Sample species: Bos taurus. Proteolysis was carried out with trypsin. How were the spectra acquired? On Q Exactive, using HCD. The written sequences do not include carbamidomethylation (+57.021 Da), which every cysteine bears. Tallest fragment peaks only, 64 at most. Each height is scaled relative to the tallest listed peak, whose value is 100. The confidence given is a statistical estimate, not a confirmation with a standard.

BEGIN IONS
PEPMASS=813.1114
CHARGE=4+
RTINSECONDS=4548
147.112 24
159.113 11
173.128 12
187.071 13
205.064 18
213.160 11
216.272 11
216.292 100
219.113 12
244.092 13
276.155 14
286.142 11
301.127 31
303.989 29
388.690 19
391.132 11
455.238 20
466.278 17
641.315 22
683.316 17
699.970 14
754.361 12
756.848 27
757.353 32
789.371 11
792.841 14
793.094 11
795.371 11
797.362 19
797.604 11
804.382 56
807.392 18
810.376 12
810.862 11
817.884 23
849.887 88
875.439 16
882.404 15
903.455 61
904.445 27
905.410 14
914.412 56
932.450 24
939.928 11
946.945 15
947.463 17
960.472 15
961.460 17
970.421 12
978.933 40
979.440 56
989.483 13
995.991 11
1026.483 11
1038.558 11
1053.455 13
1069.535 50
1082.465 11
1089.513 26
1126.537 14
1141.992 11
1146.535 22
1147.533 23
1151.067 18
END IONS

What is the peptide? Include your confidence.
1) AFVHWYVGEGM(+15.99)EEGEFSEAREDM(+15.99)AALEK, high

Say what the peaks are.
147.112  y1
219.113  b2
244.092  int(GEG)
276.155  y2
286.142  int(VGE)
455.238  b4
641.315  b5
683.316  y12++
756.848  y13++
757.353  y13++ isotope
804.382  b6
817.884  y15-CH4SO++
849.887  y15++
882.404  y16-CH4SO++
903.455  b7
914.412  y16++
960.472  b8
970.421  y17-NH3++
978.933  y17++
979.440  y17++ isotope
1089.513  b9
1146.535  b10
1147.533  b10 isotope